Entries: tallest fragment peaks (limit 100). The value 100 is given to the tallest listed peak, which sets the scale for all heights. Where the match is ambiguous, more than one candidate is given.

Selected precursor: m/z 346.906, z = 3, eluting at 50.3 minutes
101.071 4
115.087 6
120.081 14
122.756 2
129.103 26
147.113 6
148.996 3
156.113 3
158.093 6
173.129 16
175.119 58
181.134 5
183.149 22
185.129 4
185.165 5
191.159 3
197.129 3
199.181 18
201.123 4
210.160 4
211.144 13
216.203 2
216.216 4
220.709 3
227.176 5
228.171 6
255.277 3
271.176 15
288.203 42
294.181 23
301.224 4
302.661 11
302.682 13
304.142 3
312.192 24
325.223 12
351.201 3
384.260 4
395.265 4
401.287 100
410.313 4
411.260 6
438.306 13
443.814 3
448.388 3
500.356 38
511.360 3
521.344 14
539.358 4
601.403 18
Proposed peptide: KVPITVLLR, 0.99
Modified residues: none; Elemental formula: C49H91N13O11; Calculated monoisotopic mass: 1037.6961 Da; Bonds covered: 7 of 8; Neutral mass: 1037.696 Da; Order not shown by the fragments: K1-V2
Fragment matches: 158.093 y1-NH3; 173.129 int(TV-CO); 175.119 y1; 197.129 int(VP); 199.181 int(LL-CO); 201.123 int(TV); 210.160 b2-H2O; 211.144 b2-NH3; 227.176 int(LL); 228.171 b2; 271.176 y2-NH3; 288.203 y2; 294.181 int(PIT-H2O); 312.192 int(PIT); 325.223 b3; 384.260 y3-NH3; 401.287 y3; 410.313 a4; 411.260 int(VPIT); 438.306 b4; 500.356 y4; 511.360 a5; 521.344 b5-H2O; 539.358 b5; 601.403 y5

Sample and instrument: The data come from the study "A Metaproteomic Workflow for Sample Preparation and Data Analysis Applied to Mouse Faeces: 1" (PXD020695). Sample conditions: organism: mouse gut metagenome; material: faeces. Enzyme: trypsin. Setup: Q Exactive HF, HCD.